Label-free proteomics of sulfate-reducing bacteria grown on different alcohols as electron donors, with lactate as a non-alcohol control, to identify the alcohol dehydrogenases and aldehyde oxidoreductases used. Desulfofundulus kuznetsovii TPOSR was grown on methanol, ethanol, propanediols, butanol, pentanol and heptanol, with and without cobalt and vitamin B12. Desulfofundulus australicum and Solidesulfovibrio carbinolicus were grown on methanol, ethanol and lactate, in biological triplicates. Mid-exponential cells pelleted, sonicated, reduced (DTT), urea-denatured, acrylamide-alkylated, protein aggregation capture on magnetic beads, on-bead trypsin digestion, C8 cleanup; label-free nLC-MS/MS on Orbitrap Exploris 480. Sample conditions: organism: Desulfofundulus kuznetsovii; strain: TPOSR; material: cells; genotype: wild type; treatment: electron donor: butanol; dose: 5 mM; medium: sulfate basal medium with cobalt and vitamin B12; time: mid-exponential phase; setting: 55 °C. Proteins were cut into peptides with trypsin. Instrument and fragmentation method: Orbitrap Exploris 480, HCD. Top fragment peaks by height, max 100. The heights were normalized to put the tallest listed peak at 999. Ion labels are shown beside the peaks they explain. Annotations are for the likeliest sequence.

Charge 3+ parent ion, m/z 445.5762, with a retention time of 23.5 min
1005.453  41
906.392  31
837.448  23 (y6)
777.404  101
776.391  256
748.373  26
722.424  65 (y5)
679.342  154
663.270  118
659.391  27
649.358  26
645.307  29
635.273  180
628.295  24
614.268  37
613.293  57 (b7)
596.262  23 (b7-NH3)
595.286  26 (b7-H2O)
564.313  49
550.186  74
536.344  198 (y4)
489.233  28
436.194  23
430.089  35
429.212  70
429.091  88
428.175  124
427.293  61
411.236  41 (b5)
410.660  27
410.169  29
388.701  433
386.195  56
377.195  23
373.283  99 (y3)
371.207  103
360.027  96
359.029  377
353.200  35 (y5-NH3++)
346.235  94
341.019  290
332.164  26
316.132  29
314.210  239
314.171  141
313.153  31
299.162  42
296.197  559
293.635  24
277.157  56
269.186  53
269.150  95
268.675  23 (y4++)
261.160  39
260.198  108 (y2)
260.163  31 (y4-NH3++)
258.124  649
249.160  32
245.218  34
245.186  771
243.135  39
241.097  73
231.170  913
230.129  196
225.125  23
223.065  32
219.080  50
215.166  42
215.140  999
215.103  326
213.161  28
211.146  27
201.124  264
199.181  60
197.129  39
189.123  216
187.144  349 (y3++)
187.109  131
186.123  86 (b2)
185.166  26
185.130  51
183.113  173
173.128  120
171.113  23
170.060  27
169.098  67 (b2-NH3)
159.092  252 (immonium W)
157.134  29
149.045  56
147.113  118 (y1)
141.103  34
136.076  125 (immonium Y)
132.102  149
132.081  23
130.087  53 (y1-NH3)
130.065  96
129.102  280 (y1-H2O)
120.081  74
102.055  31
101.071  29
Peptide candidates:
1. GKPAGSDWYLLK, 0.90
PTMs: none
Molecular formula: C63H95N15O17
Calculated monoisotopic mass: 1333.7030 Da
Precursor error: +2.8 ppm
Intensity explained: 17%
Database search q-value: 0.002
Residues whose order the peaks leave open: G1-K2, P3-G5